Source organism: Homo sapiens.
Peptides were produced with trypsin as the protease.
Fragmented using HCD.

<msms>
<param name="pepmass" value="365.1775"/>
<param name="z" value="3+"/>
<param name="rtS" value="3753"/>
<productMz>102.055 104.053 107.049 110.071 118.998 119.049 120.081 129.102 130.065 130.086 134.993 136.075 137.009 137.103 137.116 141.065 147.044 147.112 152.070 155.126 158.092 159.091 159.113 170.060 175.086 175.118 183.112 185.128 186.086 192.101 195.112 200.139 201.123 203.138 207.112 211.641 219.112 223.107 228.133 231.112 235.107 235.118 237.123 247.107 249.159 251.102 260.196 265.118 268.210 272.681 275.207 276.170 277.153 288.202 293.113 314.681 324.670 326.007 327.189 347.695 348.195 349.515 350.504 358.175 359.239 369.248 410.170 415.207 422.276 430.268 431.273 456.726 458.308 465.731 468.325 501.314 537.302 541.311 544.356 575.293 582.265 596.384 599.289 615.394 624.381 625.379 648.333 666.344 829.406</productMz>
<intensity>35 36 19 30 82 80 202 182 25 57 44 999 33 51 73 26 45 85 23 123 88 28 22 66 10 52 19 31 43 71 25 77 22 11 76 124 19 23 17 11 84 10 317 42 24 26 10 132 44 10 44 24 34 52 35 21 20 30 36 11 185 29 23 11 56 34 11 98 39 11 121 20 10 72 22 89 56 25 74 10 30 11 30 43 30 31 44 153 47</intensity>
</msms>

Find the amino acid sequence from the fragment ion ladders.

Precursor at m/z 365.1775 and 3+, hence neutral mass 1092.511 Da.

y series, C-terminal end first, starting from the mass of water plus a proton (19.018):
y1 147.112: +128.094 = K
y2 275.207: +128.095 = K
y3 422.276: +147.069 = F
y4 537.302: +115.026 = D
y5 666.344: +129.042 = E
y6 829.406: +163.062 = Y
Step from the final y ion to the whole peptide (MH+): 264.11 = a gap that fits T + Y (order open)

Reading, N- to C-terminus: {264.11}YEDFKK (unresolved stretches are given as masses).

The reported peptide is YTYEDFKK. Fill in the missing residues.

The gap of 264.11 is YT, calculated 264.111.
Calculated mass 1092.513 Da; observed 1092.511 Da.

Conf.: almost certain, 99%
Fragment assignments: immonium E 102.055; immonium F 120.081; y1-H2O 129.102; y1-NH3 130.086; immonium Y 136.075; y1 147.112; y3++ 211.641; a2 237.123; b2-H2O 247.107; b2 265.118; y2 275.207; internal-FK 276.170; internal-YE 293.113; y5-H2O++ 324.670; b3-H2O 410.170; y6++ 415.207; y3 422.276; y7-H2O++ 456.726; y7++ 465.731; y4 537.302; y5-H2O 648.333; y5 666.344; y6 829.406